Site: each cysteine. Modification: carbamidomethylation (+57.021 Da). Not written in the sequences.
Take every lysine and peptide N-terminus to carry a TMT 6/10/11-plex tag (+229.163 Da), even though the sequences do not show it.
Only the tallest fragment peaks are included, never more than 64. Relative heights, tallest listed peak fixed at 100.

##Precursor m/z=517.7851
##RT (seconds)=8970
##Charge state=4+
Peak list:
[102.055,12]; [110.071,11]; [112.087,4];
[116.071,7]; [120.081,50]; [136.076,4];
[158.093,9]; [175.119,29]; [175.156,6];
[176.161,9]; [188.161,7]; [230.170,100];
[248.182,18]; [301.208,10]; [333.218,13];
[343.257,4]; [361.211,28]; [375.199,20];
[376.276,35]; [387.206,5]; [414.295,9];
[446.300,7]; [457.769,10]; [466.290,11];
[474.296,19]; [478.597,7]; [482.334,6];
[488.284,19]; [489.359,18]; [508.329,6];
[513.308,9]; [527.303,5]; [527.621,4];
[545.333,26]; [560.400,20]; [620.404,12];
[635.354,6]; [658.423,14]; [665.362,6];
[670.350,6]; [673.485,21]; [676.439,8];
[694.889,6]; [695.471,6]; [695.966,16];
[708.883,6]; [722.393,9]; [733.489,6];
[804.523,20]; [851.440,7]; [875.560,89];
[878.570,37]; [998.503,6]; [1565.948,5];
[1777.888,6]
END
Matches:
  LRETGQRFESFLAER (very strong)
Modified residues: only the fixed ones | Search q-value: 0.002 | From protein: Putative helicase MOV-10 (Mov10, P23249) | Location: 10-24
Ions assigned: {"230.17": "whole tag", "120.08": "imm. F", "175.12": "y1", "375.20": "y3", "488.28": "y4", "102.06": "imm. E", "457.77": "b6^2+", "722.39": "y6", "158.09": "y1-NH3", "478.60": "b10^3+", "851.44": "y7", "482.33": "b2-NH3", "665.36": "b9-NH3^2+", "670.35": "y11^2+", "635.35": "y5", "708.88": "b10-NH3^2+", "998.50": "y8", "527.30": "b7-NH3^2+", "527.62": "b11^3+", "343.26": "b1", "112.09": "imm. R-NH3"}

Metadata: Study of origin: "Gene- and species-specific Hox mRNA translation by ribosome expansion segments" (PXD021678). Source organism: Mus musculus. 4xS1m aptamer RNA affinity pulldown from cryomilled lysates, RNase A elution, reduction/alkylation, trypsin digestion, C18 desalting, TMT 6plex labelling; nano-UPLC C18 180 min gradient, Orbitrap Elite data-dependent top-15 HCD. Recorded for this sample: strain: C3H/10T1/2; material: cell lysate; extract: 4xS1m aptamer RNA pulldown, RNase A eluate. Enzymatic digestion was performed using trypsin. The instrument was LTQ Orbitrap Elite, and the fragmentation method was HCD.